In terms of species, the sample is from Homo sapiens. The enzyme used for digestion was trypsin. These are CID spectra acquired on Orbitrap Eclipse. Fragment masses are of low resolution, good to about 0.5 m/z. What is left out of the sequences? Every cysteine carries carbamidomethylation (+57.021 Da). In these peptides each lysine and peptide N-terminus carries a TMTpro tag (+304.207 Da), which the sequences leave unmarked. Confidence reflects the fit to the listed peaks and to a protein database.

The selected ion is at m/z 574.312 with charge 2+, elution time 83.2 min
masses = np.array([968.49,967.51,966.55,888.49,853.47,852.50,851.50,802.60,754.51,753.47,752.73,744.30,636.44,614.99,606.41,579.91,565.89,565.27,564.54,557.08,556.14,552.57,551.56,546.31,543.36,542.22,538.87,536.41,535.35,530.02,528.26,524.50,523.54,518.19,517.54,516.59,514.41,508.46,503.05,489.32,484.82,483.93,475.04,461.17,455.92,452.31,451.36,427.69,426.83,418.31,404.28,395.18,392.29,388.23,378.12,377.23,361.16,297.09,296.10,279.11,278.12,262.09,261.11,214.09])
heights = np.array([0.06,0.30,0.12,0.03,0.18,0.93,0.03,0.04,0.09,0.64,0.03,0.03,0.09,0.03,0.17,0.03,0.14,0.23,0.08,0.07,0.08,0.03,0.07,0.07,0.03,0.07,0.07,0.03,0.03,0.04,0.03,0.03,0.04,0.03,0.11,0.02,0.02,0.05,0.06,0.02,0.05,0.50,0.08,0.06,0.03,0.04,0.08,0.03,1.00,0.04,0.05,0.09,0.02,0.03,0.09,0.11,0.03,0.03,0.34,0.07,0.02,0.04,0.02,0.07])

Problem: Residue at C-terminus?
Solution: Tyrosine (Y).

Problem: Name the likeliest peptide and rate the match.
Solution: VMAFVNY, confident

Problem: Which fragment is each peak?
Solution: y2-H2O+ 278.12 | y2-NH3+ 279.11 | y2+ 296.10 | y3-H2O+ 377.23 | y3+ 395.18 | b1+ 404.28 | b2+ 535.35 | y4+ 542.22 | y4+ 13C 543.36 | precursor-H2O++ 565.27 | b3+ 606.41 | y6+ 744.30 | b4+ 753.47 | b4+ 13C 754.51 | b5+ 852.50 | b5+ 13C 853.47 | b6+ 966.55

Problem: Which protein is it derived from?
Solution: Synaptic vesicle membrane protein VAT-1 homolog-like (VAT1L, Q9HCJ6), residues 126 to 132.